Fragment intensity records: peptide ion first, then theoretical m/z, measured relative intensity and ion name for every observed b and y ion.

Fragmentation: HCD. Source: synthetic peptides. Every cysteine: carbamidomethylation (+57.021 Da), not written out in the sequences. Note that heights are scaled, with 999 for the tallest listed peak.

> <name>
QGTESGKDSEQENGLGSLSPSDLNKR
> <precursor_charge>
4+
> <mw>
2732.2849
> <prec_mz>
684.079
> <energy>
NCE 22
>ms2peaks
> 186.087 97 "b(2)",
> 287.135 54 "b(3)",
> 415.230 341 "y(7)++",
> 458.746 139 "y(8)++",
> 486.595 42 "y(14)+++",
> 503.210 46 "b(5)",
> 510.217 89 "b(10)++",
> 515.288 160 "y(9)++",
> 558.804 58 "y(10)++",
> 572.295 85 "y(16)+++",
> 574.247 87 "b(11)++",
> 587.315 999 "y(11)++",
> 638.768 110 "b(12)++",
> 643.857 201 "y(12)++",
> 672.367 626 "y(13)++",
> 729.389 709 "y(14)++",
> 744.368 343 "y(21)+++",
> 773.379 373 "y(22)+++",
> 793.910 336 "y(15)++",
> 816.393 176 "y(23)+++",
> 829.453 400 "y(7)",
> 850.076 188 "y(24)+++",
> 857.940 155 "y(16)++",
> 869.083 100 "y(25)+++",
> 916.485 122 "y(8)"

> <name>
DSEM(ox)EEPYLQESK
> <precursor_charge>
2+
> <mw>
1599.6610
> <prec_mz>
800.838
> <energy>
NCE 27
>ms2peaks
> 147.113 62 "y(1)",
> 234.145 145 "y(2)",
> 332.109 92 "b(3)",
> 363.187 92 "y(3)",
> 479.144 114 "b(4)",
> 491.246 198 "y(4)",
> 604.330 106 "y(5)",
> 608.187 126 "b(5)",
> 635.287 98 "y(10)++",
> 699.808 46 "y(11)++",
> 737.229 81 "b(6)",
> 767.393 149 "y(6)",
> 864.446 999 "y(7)",
> 993.489 248 "y(8)",
> 997.346 66 "b(8)",
> 1122.531 208 "y(9)",
> 1269.567 83 "y(10)"

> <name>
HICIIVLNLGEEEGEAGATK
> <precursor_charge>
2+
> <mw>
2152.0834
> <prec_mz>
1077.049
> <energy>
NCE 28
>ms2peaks
> 147.113 37 "y(1)",
> 248.160 106 "y(2)",
> 251.150 999 "b(2)",
> 319.198 34 "y(3)",
> 376.219 206 "y(4)",
> 411.181 254 "b(3)",
> 447.256 255 "y(5)",
> 524.265 670 "b(4)",
> 576.299 29 "y(6)",
> 633.320 241 "y(7)",
> 637.349 803 "b(5)",
> 736.417 741 "b(6)",
> 762.363 153 "y(8)",
> 849.502 569 "b(7)",
> 891.405 146 "y(9)",
> 963.544 288 "b(8)",
> 1003.996 27 "b(19)++",
> 1020.448 138 "y(10)",
> 1133.650 97 "b(10)",
> 1190.554 301 "y(12)",
> 1262.693 117 "b(11)",
> 1304.596 654 "y(13)",
> 1417.681 540 "y(14)",
> 1516.749 408 "y(15)",
> 1520.778 42 "b(13)",
> 1629.833 194 "y(16)",
> 1742.917 32 "y(17)",
> 1902.948 162 "y(18)"

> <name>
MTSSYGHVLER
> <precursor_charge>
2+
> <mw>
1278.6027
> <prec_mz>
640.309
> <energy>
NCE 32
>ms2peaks
> 175.119 227 "y(1)",
> 233.095 356 "b(2)",
> 304.162 122 "y(2)",
> 320.127 57 "b(3)",
> 327.190 122 "y(5)++",
> 355.701 101 "y(6)++",
> 407.159 36 "b(4)",
> 417.246 262 "y(3)",
> 437.233 178 "y(7)++",
> 480.749 245 "y(8)++",
> 516.314 311 "y(4)",
> 524.265 580 "y(9)++",
> 570.223 6 "b(5)",
> 574.788 433 "y(10)++",
> 627.244 7 "b(6)",
> 653.373 338 "y(5)",
> 710.394 999 "y(6)",
> 764.303 70 "b(7)",
> 863.372 47 "b(8)",
> 873.458 501 "y(7)",
> 960.490 452 "y(8)",
> 976.456 22 "b(9)",
> 1047.522 992 "y(9)",
> 1105.498 26 "b(10)",
> 1148.569 295 "y(10)"

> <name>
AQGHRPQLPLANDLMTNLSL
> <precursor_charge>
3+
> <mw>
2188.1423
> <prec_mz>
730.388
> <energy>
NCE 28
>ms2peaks
> 110.071 203 "imm(H)",
> 132.102 134 "y(1)",
> 200.103 68 "b(2)",
> 219.134 353 "y(2)",
> 332.218 41 "y(3)",
> 444.744 90 "b(8)++",
> 493.270 35 "b(9)++",
> 547.309 24 "y(5)",
> 549.812 146 "b(10)++",
> 585.331 165 "b(11)++",
> 642.352 101 "b(12)++",
> 699.865 999 "b(13)++",
> 756.408 963 "b(14)++",
> 775.396 47 "b(7)",
> 821.928 328 "b(15)++",
> 872.452 161 "b(16)++",
> 888.480 130 "b(8)",
> 929.473 403 "b(17)++",
> 985.533 41 "b(9)",
> 986.015 158 "b(18)++",
> 1020.503 41 "y(9)",
> 1098.617 53 "b(10)"

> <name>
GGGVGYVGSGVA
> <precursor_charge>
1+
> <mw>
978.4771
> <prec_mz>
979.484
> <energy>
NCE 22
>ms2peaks
> 271.140 24 "b(4)",
> 328.162 21 "b(5)",
> 333.177 11 "y(4)",
> 390.198 44 "y(5)",
> 489.267 371 "y(6)",
> 491.225 219 "b(6)",
> 590.293 668 "b(7)",
> 647.315 149 "b(8)",
> 652.330 91 "y(7)",
> 709.352 157 "y(8)",
> 734.347 219 "b(9)",
> 791.368 227 "b(10)",
> 808.420 41 "y(9)",
> 865.441 76 "y(10)",
> 890.437 999 "b(11)"

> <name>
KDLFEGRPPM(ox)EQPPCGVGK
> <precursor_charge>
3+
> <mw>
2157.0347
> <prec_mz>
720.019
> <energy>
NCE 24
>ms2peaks
> 147.113 54 "y(1)",
> 204.134 195 "y(2)",
> 244.129 137 "b(2)",
> 303.203 22 "y(3)",
> 357.213 146 "b(3)",
> 357.684 11 "y(7)++",
> 360.224 41 "y(4)",
> 504.282 86 "b(4)",
> 617.308 21 "y(6)",
> 633.324 83 "b(5)",
> 656.805 49 "y(12)++",
> 658.819 65 "b(11)++",
> 690.346 50 "b(6)",
> 714.360 999 "y(7)",
> 722.848 147 "b(12)++",
> 734.855 18 "y(13)++",
> 763.366 256 "y(14)++",
> 771.375 32 "b(13)++",
> 819.901 16 "b(14)++",
> 827.887 286 "y(15)++",
> 842.419 17 "y(8)",
> 846.447 28 "b(7)",
> 899.916 33 "b(15)++",
> 901.422 349 "y(16)++",
> 928.427 61 "b(16)++",
> 957.964 356 "y(17)++",
> 971.461 12 "y(9)",
> 977.961 153 "b(17)++",
> 1006.472 69 "b(18)++",
> 1015.477 588 "y(18)++",
> 1444.689 16 "b(12)"

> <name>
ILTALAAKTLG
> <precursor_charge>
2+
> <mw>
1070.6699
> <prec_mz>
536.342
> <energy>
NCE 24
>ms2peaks
> 189.123 115 "y(2)",
> 227.175 712 "b(2)",
> 290.171 40 "y(3)",
> 328.223 216 "b(3)",
> 337.216 50 "y(7)++",
> 391.760 20 "b(8)++",
> 399.260 240 "b(4)",
> 418.266 129 "y(4)",
> 423.258 158 "y(9)++",
> 442.284 86 "b(9)++",
> 479.800 35 "y(10)++",
> 489.303 335 "y(5)",
> 498.826 36 "b(10)++",
> 512.344 151 "b(5)",
> 560.340 628 "y(6)",
> 583.381 85 "b(6)",
> 654.419 49 "b(7)",
> 673.424 455 "y(7)",
> 744.461 266 "y(8)",
> 782.513 47 "b(8)",
> 845.509 999 "y(9)",
> 883.561 294 "b(9)",
> 958.593 65 "y(10)"

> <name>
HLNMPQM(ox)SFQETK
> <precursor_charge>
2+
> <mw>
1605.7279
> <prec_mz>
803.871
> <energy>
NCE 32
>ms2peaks
> 147.113 271 "y(1)",
> 248.160 321 "y(2)",
> 251.150 999 "b(2)",
> 365.193 336 "b(3)",
> 496.234 201 "b(4)",
> 652.330 86 "y(5)",
> 739.362 132 "y(6)",
> 1111.509 320 "y(9)",
> 1242.549 90 "y(10)",
> 1356.592 284 "y(11)"